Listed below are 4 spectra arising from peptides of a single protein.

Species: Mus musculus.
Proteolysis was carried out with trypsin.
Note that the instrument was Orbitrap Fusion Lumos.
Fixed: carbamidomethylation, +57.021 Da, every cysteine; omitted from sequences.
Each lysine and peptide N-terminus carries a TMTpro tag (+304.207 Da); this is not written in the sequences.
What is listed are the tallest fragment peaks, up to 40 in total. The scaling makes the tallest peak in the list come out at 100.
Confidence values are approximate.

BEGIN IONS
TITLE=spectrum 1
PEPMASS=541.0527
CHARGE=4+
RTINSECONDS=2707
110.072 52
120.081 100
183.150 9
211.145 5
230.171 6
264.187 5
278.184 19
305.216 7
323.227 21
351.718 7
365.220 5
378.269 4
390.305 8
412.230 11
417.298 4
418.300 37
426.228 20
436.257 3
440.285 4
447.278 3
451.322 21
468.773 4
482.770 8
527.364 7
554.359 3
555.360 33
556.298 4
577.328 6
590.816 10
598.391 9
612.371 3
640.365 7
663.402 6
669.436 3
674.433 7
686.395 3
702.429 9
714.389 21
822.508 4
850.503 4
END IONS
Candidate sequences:
  SGQHHIFSFFAFK (prob. 0.99)
Identified fragments:
ion	m/z
imm F	120.081
imm H	110.072
y1	451.322
b4	714.389
b5^2	426.228
b8-H2O^2	590.816
y2	598.391
b6^2	482.770
cleaved tag	305.216
b3	577.328
a4	686.395

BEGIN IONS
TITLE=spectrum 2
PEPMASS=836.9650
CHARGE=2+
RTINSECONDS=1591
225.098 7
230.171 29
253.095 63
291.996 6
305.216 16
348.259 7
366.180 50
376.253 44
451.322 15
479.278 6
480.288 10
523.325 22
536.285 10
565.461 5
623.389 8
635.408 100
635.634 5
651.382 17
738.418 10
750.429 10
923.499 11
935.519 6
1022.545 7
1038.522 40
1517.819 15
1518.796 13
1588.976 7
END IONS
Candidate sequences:
  AFQSGQDPSK (prob. 0.99)
Identified fragments:
ion	m/z
y3	635.408
b1	376.253
b7	1038.522
b2	523.325
b3	651.382
cleaved tag	305.216
y1	451.322
b6	923.499
b4	738.418
y4	750.429
a3	623.389
a1	348.259
y7	1022.545
y6	935.519

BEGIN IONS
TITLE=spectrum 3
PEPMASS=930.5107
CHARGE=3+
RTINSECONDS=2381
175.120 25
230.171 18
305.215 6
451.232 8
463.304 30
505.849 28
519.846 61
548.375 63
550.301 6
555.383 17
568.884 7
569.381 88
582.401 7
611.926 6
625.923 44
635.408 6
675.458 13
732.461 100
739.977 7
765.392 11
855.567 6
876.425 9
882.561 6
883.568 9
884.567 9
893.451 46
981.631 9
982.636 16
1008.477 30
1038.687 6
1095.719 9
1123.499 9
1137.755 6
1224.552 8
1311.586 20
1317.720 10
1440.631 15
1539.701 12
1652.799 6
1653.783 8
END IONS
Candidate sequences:
  KTSLVIVESTDDQSQVFER (prob. 0.99)
Identified fragments:
ion	m/z
b5^2	569.381
b4^2	519.846
y7	893.451
b6^2	625.923
b3^2	463.304
y8	1008.477
y1	175.120
y11	1311.586
y12	1440.631
b7^2	675.458
y13	1539.701
y6	765.392
y15^2	876.425
y9	1123.499
y3	451.232
y10	1224.552
b8^2	739.977
cleaved tag	305.215
y4	550.301
b5	1137.755
b4	1038.687

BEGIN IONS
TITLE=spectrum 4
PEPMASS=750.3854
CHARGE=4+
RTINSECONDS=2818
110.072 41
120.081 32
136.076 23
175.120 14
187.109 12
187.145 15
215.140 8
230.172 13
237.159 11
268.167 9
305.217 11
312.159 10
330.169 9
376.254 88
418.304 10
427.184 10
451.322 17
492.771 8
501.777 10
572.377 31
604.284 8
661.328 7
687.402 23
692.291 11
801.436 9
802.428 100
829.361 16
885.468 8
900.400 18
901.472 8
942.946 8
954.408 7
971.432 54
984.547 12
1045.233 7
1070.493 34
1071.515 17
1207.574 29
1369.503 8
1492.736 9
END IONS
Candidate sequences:
  APVDDVTLDYLTALHVAAHCGHYR (prob. 0.99)
Identified fragments:
ion	m/z
b5	802.428
b1	376.254
y8	971.432
imm H	110.072
y9	1070.493
b3	572.377
y10	1207.574
imm Y	136.076
b4	687.402
y7	900.400
y6	829.361
int TL-CO	187.145
y1	175.120
b7-H2O	984.547
cleaved tag	305.217
y5	692.291
int PVDD	427.184
int PVD	312.159
y13	1492.736
int TLD	330.169
int TL	215.140
y10^2	604.284
y8-NH3	954.408

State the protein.
Ankyrin-2 (Ank2, Q8C8R3).